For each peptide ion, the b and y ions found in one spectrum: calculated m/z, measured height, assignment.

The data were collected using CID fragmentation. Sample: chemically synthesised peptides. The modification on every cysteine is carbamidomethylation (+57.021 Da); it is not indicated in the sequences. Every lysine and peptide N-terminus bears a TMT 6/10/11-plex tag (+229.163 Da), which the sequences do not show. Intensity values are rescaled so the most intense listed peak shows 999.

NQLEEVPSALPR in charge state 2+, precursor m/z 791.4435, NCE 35
272.17 | 80 [y2]
344.21 | 190 [b1]
385.26 | 50 [y3]
456.29 | 40 [y4]
472.27 | 380 [b2]
543.32 | 40 [y5]
585.36 | 280 [b3]
640.38 | 769 [y6]
714.40 | 460 [b4]
739.45 | 779 [y7]
843.44 | 999 [b5]
868.49 | 390 [y8]
942.51 | 879 [b6]
997.53 | 400 [y9]
1039.56 | 20 [b7]
1110.62 | 330 [y10]
1126.59 | 40 [b8]
1197.63 | 140 [b9]
1238.67 | 150 [y11]
1310.72 | 230 [b10]
1407.77 | 50 [b11]

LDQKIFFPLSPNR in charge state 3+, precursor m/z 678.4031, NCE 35
342.20 | 10 [y6^2+]
343.25 | 60 [b1]
386.21 | 50 [y3]
458.28 | 659 [b2]
472.30 | 240 [b4^2+]
473.25 | 80 [y4]
528.84 | 370 [b5^2+]
586.34 | 60 [b3]
602.38 | 749 [b6^2+]
683.38 | 130 [y6]
724.43 | 110 [y10^2+]
780.98 | 270 [b9^2+]
788.46 | 999 [y11^2+]
824.50 | 190 [b10^2+]
830.45 | 170 [y7]
845.98 | 190 [y12^2+]
930.05 | 140 [b12^2+]
977.52 | 150 [y8]
1090.60 | 50 [y9]
1203.75 | 20 [b6]
1350.82 | 20 [b7]

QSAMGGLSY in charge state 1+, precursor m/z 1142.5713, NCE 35
358.23 | 110 [b1]
445.26 | 160 [b2]
516.30 | 310 [b3]
647.34 | 380 [b4]
704.36 | 250 [b5]
761.38 | 689 [b6]
785.35 | 10 [y8]
874.47 | 999 [b7]
961.50 | 819 [b8]